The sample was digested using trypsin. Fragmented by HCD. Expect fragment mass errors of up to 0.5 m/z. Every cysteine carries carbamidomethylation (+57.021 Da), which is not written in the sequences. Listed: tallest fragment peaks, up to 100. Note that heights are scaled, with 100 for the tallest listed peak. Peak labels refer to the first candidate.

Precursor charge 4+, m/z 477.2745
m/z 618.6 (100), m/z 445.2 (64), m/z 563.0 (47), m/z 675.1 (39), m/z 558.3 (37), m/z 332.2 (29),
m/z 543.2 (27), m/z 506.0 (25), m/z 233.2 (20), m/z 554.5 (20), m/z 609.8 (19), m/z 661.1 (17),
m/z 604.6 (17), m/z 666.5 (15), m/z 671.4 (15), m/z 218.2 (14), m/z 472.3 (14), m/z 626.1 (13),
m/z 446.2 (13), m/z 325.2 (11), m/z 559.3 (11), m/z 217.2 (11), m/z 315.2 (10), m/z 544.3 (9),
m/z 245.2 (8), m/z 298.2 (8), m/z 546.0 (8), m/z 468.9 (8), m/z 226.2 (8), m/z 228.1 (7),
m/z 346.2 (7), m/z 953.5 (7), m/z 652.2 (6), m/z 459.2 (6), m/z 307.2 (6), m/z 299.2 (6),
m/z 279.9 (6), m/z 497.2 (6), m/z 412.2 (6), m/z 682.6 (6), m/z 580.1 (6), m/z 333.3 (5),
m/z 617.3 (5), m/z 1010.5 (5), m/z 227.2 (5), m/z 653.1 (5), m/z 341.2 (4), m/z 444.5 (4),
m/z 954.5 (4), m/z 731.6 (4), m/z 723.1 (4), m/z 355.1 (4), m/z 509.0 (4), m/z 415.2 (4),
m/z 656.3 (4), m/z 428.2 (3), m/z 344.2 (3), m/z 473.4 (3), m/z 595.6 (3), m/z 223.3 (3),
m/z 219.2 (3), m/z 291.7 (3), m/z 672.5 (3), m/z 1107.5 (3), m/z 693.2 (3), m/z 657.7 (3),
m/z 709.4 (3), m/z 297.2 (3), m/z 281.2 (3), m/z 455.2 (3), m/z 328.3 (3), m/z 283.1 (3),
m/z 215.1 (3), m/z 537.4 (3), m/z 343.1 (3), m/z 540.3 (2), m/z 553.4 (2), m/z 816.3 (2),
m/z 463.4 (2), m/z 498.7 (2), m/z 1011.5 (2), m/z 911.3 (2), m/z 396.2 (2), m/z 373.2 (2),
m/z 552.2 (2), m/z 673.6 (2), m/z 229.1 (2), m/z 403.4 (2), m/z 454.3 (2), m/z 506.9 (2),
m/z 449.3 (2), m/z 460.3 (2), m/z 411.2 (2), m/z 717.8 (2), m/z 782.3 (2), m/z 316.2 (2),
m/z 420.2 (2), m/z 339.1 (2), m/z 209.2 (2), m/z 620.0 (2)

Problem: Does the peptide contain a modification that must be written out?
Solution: No.

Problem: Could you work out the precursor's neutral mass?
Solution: The m/z less the proton mass (1.00728), all multiplied by 4, is 1905.069 Da.

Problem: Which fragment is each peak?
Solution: 218.2: y(2) +AK, 332.2: y(3) +N, 445.2: y(4) +I, 558.3: y(5) +L, 671.4: y(6) +L, 546.0: y(10)^2+, 626.1: y(11)^2+ +C, 226.2: b(2) +KP, 325.2: b(3) +V, 472.3: b(4) +F, 543.2: b(5) +A, 1010.5: b(9), 506.0: b(9)^2+, 1107.5: b(10) +P, 554.5: b(10)^2+, 618.6: b(11)^2+ +Q, 675.1: b(12)^2+ +L, 315.2: y(3)-17, 540.3: y(5)-18, 307.2: b(3)-18, 297.2: a(3), 446.2: y(4) isotope, 473.4: b(4) isotope, 544.3: b(5) isotope, 559.3: y(5) isotope, 672.5: y(6) isotope, 1011.5: b(9) isotope

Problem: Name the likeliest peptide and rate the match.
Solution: KPVFAICHGPQLLINAK, firm, 99%

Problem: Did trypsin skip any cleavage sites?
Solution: It has none.

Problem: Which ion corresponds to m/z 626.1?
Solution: The peak at m/z 626.1 is y(11)^2+: the last 11 residues (CHGPQLLINAK), charge 2+.

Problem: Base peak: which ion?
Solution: Identity of m/z 618.6: b(11)^2+ - the first 11 residues (KPVFAICHGPQ), charge 2+.

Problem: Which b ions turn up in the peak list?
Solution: b2, b3, b4, b5, b9, b10, b11 and b12.